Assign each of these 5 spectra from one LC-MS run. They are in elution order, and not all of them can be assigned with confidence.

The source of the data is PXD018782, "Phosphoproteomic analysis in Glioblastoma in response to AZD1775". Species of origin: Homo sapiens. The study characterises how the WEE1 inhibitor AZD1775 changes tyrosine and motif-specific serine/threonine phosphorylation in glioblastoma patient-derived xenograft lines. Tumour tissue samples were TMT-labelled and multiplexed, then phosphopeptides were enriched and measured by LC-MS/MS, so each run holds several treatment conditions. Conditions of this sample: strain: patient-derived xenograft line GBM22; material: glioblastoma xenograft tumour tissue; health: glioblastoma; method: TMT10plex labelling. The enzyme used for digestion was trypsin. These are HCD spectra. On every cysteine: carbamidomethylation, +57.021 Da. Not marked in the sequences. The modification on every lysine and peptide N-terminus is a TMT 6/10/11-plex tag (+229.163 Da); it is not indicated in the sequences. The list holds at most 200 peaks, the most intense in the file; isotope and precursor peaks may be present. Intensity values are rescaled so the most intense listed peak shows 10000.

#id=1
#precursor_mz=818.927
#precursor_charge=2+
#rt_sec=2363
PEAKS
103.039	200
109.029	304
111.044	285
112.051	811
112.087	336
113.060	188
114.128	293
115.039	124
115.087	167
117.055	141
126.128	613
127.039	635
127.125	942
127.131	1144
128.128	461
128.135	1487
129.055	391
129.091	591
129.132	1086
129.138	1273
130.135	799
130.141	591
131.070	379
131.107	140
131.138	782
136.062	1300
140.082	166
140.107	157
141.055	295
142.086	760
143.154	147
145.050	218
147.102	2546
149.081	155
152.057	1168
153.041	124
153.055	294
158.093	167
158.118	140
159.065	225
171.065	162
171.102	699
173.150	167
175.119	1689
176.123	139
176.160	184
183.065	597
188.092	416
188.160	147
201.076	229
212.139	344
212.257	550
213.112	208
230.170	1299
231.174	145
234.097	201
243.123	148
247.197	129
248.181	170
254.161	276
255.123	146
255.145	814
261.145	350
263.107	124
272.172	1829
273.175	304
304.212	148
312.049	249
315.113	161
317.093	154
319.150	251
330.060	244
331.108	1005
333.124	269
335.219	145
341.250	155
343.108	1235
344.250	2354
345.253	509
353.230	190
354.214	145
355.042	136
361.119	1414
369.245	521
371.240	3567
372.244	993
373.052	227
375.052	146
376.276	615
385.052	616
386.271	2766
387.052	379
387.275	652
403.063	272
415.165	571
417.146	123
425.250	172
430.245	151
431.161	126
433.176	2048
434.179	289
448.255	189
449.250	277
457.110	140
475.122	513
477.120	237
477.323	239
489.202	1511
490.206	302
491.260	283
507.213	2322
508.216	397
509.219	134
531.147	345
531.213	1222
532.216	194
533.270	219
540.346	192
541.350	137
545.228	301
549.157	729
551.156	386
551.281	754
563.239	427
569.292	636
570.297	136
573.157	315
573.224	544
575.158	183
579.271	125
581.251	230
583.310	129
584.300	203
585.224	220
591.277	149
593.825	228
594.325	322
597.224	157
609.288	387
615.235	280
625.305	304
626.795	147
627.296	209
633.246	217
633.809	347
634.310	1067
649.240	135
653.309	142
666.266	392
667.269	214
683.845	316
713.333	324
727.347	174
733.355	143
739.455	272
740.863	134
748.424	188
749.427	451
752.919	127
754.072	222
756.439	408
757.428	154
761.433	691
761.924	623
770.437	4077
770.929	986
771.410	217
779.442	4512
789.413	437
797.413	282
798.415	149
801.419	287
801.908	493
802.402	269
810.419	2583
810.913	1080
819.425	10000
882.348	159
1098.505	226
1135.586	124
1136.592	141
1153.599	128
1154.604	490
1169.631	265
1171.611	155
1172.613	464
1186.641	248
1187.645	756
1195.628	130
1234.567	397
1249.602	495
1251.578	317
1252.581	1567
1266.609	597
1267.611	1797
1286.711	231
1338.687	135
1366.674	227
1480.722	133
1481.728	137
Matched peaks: 112.087 is R-NH3 immonium; 126.128 is tag reporter; 127.125 is tag reporter; 127.131 is tag reporter; 128.128 is tag reporter; 128.135 is tag reporter; 129.132 is tag reporter; 129.138 is tag reporter; 130.135 is tag reporter; 130.141 is tag reporter; 131.138 is tag reporter; 158.093 is y1-NH3; 175.119 is y1; 176.123 is y1 isotope; 230.170 is tag ion; 231.174 is tag ion isotope; 254.161 is y2-H2O; 255.145 is y2-NH3; 272.172 is y2; 273.175 is y2 isotope; 353.230 is y3-H2O; 354.214 is y3-NH3; 371.240 is y3; 372.244 is y3 isotope; 386.271 is b1; 387.275 is b1 isotope; 540.346 is b3; 541.350 is b3 isotope; 633.809 is b9++; 1251.578 is y11; 1266.609 is b9
What it could be:
  RPGPGTLY[+79.9663]DVPR (90%)

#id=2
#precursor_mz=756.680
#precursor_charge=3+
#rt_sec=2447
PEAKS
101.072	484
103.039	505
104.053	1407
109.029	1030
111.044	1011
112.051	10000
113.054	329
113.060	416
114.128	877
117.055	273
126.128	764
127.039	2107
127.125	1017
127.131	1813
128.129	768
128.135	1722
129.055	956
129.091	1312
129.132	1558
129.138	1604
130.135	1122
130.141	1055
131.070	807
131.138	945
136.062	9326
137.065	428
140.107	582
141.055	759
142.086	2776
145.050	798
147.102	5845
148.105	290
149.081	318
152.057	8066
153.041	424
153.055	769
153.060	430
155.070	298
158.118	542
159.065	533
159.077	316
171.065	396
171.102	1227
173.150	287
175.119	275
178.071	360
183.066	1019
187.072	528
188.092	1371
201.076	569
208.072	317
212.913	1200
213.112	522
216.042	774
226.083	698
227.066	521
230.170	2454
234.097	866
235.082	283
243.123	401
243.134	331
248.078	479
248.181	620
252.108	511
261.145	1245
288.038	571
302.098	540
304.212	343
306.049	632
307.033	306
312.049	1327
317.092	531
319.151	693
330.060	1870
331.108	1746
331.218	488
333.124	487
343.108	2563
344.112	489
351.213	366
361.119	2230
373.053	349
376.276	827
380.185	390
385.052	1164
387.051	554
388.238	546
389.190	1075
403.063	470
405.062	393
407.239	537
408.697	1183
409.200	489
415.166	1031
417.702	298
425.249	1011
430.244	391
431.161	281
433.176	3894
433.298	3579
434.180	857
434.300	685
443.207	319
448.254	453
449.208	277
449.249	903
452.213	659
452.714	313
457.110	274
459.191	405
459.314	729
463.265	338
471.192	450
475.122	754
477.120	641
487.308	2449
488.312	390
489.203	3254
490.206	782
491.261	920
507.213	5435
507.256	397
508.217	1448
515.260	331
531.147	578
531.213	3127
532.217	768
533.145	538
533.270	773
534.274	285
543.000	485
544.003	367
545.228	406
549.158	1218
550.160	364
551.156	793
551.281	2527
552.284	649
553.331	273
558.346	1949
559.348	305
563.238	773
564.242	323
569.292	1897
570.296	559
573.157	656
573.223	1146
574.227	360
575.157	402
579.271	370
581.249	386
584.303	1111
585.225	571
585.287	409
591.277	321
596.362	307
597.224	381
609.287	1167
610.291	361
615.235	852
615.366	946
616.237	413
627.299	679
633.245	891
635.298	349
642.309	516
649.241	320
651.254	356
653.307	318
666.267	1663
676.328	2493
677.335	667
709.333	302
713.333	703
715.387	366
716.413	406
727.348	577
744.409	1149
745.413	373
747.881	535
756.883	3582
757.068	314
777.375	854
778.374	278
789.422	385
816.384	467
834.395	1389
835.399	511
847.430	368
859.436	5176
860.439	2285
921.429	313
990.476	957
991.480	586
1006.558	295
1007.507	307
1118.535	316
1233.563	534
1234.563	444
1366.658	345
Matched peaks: 101.072 is Q immonium; 104.053 is M immonium; 126.128 is tag reporter; 127.125 is tag reporter; 127.131 is tag reporter; 128.129 is tag reporter; 128.135 is tag reporter; 129.132 is tag reporter; 129.138 is tag reporter; 130.135 is tag reporter; 130.141 is tag reporter; 131.138 is tag reporter; 216.042 is Y(ph) immonium; 230.170 is tag ion; 331.218 is b1; 376.276 is y1; 380.185 is y4-H2O++; 388.238 is b2; 389.190 is y4++; 408.697 is y5-H2O++; 409.200 is y5-H2O++ isotope; 417.702 is y5++; 433.298 is y2; 434.300 is y2 isotope; 452.213 is y6-H2O++; 452.714 is y6-H2O++ isotope; 459.314 is a3; 487.308 is b3; 488.312 is b3 isotope; 558.346 is b4; 559.348 is b4 isotope; 615.366 is b5; 676.328 is y3; 677.335 is y3 isotope; 716.413 is a6; 744.409 is b6; 745.413 is b6 isotope; 777.375 is y4; 778.374 is y4 isotope; 816.384 is y5-H2O; 834.395 is y5; 835.399 is y5 isotope; 859.436 is b7; 860.439 is b7 isotope; 921.429 is y6; 990.476 is b8; 991.480 is b8 isotope; 1118.535 is b9; 1233.563 is b10; 1234.563 is b10 isotope
What it could be:
  TGVAGEDMQDNSGTY[+79.9663]GK (99%)

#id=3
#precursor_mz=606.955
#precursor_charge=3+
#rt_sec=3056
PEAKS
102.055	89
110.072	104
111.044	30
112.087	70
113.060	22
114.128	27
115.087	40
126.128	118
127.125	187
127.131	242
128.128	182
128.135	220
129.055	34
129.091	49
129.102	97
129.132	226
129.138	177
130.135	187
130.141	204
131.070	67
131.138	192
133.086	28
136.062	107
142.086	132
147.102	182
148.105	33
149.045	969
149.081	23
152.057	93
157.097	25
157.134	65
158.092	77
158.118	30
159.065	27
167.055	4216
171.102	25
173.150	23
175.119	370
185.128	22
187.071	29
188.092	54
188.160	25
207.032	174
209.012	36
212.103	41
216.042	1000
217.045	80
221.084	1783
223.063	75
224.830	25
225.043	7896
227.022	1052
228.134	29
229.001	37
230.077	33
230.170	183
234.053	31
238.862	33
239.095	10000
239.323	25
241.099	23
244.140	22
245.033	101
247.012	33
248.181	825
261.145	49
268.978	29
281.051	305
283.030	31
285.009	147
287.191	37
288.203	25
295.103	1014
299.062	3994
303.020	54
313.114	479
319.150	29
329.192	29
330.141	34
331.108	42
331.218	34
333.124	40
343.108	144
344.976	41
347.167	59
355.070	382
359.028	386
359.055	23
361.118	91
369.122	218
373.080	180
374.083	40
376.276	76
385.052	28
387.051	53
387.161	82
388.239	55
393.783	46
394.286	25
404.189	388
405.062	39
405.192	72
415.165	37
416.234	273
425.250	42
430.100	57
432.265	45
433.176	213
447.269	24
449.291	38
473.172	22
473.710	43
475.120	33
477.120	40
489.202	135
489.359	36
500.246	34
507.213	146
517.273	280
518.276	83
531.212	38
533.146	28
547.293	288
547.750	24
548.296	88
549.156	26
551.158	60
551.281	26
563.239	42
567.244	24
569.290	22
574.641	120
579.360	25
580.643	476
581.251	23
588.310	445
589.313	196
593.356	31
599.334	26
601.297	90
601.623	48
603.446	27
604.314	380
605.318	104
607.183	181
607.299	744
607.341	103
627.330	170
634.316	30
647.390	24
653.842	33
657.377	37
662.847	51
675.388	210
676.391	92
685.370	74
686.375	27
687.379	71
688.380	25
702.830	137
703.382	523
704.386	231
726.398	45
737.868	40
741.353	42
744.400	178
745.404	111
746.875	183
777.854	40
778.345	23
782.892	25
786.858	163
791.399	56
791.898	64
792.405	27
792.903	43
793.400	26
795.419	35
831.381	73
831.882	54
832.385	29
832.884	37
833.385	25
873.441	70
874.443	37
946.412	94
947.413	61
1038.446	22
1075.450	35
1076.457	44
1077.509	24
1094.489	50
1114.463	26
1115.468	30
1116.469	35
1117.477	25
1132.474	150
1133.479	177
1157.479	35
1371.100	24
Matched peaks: 102.055 is E immonium; 112.087 is R-NH3 immonium; 126.128 is tag reporter; 127.125 is tag reporter; 127.131 is tag reporter; 128.128 is tag reporter; 128.135 is tag reporter; 129.132 is tag reporter; 129.138 is tag reporter; 130.135 is tag reporter; 130.141 is tag reporter; 131.138 is tag reporter; 158.092 is y1-NH3; 175.119 is y1; 216.042 is Y(ph) immonium; 217.045 is Y(ph) immonium isotope; 230.170 is tag ion; 330.141 is y3-NH3; 331.218 is b1; 347.167 is y3; 387.161 is y4-NH3; 404.189 is y4; 405.192 is y4 isotope; 432.265 is b2; 500.246 is y5-NH3; 517.273 is y5; 518.276 is y5 isotope; 547.293 is b3; 548.296 is b3 isotope; 588.310 is y6; 589.313 is y6 isotope; 604.314 is b4; 605.318 is b4 isotope; 675.388 is a5; 676.391 is a5 isotope; 685.370 is b5-H2O; 686.375 is b5-H2O isotope; 687.379 is y7; 688.380 is y7 isotope; 703.382 is b5; 704.386 is b5 isotope; 744.400 is y8; 745.404 is y8 isotope; 873.441 is y9; 874.443 is y9 isotope; 946.412 is b6; 947.413 is b6 isotope; 1075.450 is b7; 1076.457 is b7 isotope; 1114.463 is b8-H2O; 1115.468 is b8-H2O isotope; 1116.469 is y10; 1117.477 is y10 isotope; 1132.474 is b8; 1133.479 is b8 isotope
What it could be:
  TTDGVY[+79.9663]EGVAIGGDR (90%)

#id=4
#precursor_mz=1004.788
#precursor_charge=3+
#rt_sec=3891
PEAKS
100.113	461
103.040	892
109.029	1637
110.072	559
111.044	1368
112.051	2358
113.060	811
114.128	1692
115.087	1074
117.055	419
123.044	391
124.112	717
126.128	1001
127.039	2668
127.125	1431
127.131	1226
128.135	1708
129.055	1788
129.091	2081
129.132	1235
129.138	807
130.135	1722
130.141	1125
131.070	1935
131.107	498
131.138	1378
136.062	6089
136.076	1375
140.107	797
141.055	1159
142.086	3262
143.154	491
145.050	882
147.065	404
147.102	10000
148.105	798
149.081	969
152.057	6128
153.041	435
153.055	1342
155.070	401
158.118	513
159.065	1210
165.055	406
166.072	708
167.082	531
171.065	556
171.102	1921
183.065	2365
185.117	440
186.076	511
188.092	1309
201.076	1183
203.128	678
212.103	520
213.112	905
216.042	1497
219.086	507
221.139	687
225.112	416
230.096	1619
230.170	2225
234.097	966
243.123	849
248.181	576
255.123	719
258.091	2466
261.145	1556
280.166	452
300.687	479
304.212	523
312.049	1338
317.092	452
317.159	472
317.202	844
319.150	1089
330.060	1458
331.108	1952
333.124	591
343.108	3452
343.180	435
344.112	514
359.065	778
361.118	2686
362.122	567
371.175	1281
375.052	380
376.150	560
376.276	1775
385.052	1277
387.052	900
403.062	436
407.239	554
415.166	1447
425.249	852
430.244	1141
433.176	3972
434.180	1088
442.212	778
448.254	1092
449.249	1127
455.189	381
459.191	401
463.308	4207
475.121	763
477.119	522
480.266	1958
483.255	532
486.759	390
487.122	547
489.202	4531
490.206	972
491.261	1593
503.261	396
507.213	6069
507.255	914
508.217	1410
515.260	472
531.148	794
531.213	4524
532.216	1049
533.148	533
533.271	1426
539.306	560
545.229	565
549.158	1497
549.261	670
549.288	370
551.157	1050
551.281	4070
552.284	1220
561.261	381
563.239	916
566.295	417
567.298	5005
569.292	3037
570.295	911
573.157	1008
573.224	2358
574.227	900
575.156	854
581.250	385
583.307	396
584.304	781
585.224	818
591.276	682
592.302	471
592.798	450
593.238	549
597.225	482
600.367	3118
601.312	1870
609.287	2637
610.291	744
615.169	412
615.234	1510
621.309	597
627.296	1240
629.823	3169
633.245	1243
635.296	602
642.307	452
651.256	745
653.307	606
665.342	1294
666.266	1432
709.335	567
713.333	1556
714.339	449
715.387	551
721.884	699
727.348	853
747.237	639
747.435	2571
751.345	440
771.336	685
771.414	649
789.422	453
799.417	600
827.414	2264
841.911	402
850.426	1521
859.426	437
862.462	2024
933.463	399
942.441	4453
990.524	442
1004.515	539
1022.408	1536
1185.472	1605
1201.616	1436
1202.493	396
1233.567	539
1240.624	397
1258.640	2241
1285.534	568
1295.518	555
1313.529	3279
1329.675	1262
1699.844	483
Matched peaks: 110.072 is H immonium; 126.128 is tag reporter; 127.125 is tag reporter; 127.131 is tag reporter; 128.135 is tag reporter; 129.132 is tag reporter; 129.138 is tag reporter; 130.135 is tag reporter; 130.141 is tag reporter; 131.138 is tag reporter; 136.076 is Y immonium; 216.042 is Y(ph) immonium; 230.170 is tag ion; 300.687 is y3++; 317.202 is b1; 371.175 is int(PCL); 376.150 is int(PYD); 376.276 is y1; 442.212 is int(PCLA); 455.189 is int(PNQD); 463.308 is y2; 480.266 is b2; 486.759 is y6-H2O++; 487.122 is int(DY[+79.9663]Q); 539.306 is a3; 549.288 is b3-H2O; 567.298 is b3; 592.302 is y8-H2O++; 592.798 is y8-H2O++ isotope; 600.367 is y3; 601.312 is y8++; 621.309 is y9-NH3++; 629.823 is y9++; 665.342 is y10++; 721.884 is y11++; 747.237 is int(PYDY[+79.9663]Q); 747.435 is y4; 799.417 is a5; 827.414 is b5; 841.911 is y13-NH3++; 850.426 is y13++; 862.462 is y5; 942.441 is b6; 990.524 is y6; 1185.472 is b7; 1201.616 is y8; 1240.624 is y9-H2O; 1258.640 is y9; 1285.534 is a8; 1295.518 is b8-H2O; 1313.529 is b8; 1329.675 is y10; 1699.844 is y13
What it could be:
  SYSPYDY[+79.9663]QPCLAGPNQDFHSK (85%)

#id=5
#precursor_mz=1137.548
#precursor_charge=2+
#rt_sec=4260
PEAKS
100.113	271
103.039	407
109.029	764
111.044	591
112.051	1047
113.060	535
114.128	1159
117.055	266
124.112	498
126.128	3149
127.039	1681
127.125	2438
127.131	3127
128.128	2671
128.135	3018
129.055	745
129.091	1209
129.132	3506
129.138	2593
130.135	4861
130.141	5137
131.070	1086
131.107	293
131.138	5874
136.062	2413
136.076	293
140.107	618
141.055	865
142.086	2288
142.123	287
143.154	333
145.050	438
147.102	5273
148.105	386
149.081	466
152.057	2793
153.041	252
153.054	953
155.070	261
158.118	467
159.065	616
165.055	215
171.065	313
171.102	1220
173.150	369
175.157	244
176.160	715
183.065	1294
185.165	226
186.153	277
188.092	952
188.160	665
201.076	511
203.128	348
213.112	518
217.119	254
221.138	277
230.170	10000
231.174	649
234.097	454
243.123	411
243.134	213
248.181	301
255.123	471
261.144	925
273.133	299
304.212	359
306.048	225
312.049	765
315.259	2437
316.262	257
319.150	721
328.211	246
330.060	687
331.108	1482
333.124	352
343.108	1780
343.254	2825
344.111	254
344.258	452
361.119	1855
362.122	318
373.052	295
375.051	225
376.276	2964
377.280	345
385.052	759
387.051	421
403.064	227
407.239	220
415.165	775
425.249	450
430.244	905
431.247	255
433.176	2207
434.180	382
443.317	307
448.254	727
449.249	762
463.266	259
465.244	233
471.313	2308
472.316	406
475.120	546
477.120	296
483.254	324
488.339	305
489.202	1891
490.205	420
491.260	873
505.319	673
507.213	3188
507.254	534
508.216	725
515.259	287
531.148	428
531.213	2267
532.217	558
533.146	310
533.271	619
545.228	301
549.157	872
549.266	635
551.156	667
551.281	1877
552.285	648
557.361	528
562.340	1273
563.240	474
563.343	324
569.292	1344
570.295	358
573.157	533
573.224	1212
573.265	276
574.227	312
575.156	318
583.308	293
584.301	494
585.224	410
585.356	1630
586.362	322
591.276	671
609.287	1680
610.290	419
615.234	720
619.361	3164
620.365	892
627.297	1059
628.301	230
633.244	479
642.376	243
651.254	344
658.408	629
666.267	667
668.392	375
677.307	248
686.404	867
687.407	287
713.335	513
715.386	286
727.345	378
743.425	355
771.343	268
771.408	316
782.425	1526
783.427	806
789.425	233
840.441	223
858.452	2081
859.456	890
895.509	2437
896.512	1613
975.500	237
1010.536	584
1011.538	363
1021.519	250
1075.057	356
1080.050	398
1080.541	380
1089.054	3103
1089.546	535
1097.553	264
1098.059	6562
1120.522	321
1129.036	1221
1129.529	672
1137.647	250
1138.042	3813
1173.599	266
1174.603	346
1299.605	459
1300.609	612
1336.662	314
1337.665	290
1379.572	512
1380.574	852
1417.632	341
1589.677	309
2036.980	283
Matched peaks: 126.128 is tag reporter; 127.125 is tag reporter; 127.131 is tag reporter; 128.128 is tag reporter; 128.135 is tag reporter; 129.132 is tag reporter; 129.138 is tag reporter; 130.135 is tag reporter; 130.141 is tag reporter; 131.138 is tag reporter; 136.076 is Y immonium; 230.170 is tag ion; 231.174 is tag ion isotope; 315.259 is a1; 316.262 is a1 isotope; 343.254 is b1; 344.258 is b1 isotope; 376.276 is y1; 377.280 is y1 isotope; 443.317 is a2; 471.313 is b2; 472.316 is b2 isotope; 505.319 is y2; 557.361 is a3; 562.340 is y3; 563.343 is y3 isotope; 585.356 is b3; 586.362 is b3 isotope; 619.361 is y4; 620.365 is y4 isotope; 658.408 is a4; 668.392 is b4-H2O; 686.404 is b4; 687.407 is b4 isotope; 743.425 is b5; 782.425 is y5; 783.427 is y5 isotope; 840.441 is b6-H2O; 858.452 is b6; 859.456 is b6 isotope; 895.509 is y6; 896.512 is y6 isotope; 1010.536 is y7; 1011.538 is y7 isotope; 1129.036 is precursor-NH3++; 1129.529 is precursor-NH3++ isotope; 1173.599 is y8; 1174.603 is y8 isotope; 1379.572 is b9; 1380.574 is b9 isotope
What it could be:
  IQNTGDY[+79.9663]YDLYGGEK (65%)
  IQNTGDYY[+79.9663]DLYGGEK (30%)
The fragments leave the site open.